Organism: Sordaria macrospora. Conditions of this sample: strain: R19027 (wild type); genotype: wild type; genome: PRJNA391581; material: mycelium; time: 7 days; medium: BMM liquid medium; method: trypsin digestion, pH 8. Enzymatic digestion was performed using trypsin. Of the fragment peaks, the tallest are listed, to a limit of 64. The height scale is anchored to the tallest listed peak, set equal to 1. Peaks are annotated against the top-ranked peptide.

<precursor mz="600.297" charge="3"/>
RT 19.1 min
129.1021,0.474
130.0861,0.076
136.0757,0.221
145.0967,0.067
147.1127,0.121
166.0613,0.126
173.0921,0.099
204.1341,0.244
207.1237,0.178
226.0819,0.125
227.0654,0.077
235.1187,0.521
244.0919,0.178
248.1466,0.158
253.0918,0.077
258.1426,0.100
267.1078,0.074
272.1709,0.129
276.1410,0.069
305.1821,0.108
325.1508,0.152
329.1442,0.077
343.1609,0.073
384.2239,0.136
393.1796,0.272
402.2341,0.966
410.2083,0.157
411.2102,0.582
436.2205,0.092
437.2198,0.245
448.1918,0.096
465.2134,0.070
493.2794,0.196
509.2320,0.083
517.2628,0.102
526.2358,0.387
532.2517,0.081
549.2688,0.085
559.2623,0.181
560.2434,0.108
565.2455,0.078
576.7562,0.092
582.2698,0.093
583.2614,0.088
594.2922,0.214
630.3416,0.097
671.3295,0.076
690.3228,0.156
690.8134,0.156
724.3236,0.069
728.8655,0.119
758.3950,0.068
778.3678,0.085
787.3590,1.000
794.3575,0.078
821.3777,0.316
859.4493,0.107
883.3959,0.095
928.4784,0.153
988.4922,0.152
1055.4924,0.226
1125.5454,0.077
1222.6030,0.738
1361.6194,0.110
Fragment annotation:
- y1-H2O, 129.1021
- y1-NH3, 130.0861
- y1, 147.1127
- y2, 204.1341
- int PH-CO, 207.1237
- b2-H2O, 226.0819
- b2-NH3, 227.0654
- int PH, 235.1187
- b2, 244.0919
- int HE, 267.1078
- y3, 305.1821
- b3-H2O, 325.1508
- b3, 343.1609
- y4-H2O, 384.2239
- y4, 402.2341
- y5, 517.2628
- b5-H2O, 559.2623
- b5-NH3, 560.2434
- b10-NH3 2+, 576.7562
- parent-H2O 3+, 594.2922
- y6, 630.3416
- y12-H2O 2+, 671.3295
- b12-H2O 2+, 690.3228
- b12-NH3 2+, 690.8134
- y13 2+, 728.8655
- y7, 758.3950
- b7-NH3, 794.3575
- y8, 859.4493
- y9, 988.4922
- y10, 1125.5454
- y11, 1222.6030
Candidates: {"QDVPHPHETQLDPTGK": 0.99}
Mods: none | Elemental formula: C77H119N23O27 | From protein: 6-phosphogluconolactonase (SMACR_07732, A0A8S8ZMK4) | Protein's organism: Sordaria macrospora | Neutral mass: 1797.869 Da | Stretches of unproven order: Q1-D2, P4-H5